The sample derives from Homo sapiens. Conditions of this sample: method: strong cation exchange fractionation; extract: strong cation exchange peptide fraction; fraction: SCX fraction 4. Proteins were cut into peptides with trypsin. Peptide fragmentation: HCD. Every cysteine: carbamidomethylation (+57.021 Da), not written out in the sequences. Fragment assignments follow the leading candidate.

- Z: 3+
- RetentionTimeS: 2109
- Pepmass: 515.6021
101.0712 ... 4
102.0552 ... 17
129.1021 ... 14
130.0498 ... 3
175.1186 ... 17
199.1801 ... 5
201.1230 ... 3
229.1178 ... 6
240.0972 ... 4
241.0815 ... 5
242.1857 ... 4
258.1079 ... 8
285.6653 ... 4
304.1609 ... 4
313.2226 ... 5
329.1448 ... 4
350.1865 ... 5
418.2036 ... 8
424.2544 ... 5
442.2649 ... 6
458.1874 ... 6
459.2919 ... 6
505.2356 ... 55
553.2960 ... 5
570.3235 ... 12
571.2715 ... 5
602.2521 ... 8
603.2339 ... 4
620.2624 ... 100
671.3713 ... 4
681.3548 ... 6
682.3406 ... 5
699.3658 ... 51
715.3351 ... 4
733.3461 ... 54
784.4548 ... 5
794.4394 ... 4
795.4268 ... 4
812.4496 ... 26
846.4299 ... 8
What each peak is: 175.1186 -> y1, 304.1609 -> y2, 418.2036 -> y3, 505.2356 -> y4, 620.2624 -> y5, 733.3461 -> y6, 846.4299 -> y7, 242.1857 -> b2, 313.2226 -> b3, 442.2649 -> b4, 570.3235 -> b5, 285.6653 -> b5++, 699.3658 -> b6, 350.1865 -> b6++, 812.4496 -> b7, 602.2521 -> y5-H2O, 603.2339 -> y5-NH3, 715.3351 -> y6-H2O, 424.2544 -> b4-H2O, 553.2960 -> b5-NH3, 681.3548 -> b6-H2O, 682.3406 -> b6-NH3, 794.4394 -> b7-H2O, 795.4268 -> b7-NH3, 671.3713 -> a6, 784.4548 -> a7, 201.1230 -> int. LD-CO, 229.1178 -> int. LD, 240.0972 -> int. EQ-H2O, 258.1079 -> int. EQ, 329.1448 -> int. AEQ, 458.1874 -> int. AEQE, 101.0712 -> immonium Q, 102.0552 -> immonium E
Peptide: KLAEQELLDSNER
Posterior probability: 0.99
Modifications: none; Theoretical neutral mass: 1543.7842 Da; Matched intensity: 92%; Protein's organism: Homo sapiens; Residues whose order the peaks leave open: K1-L2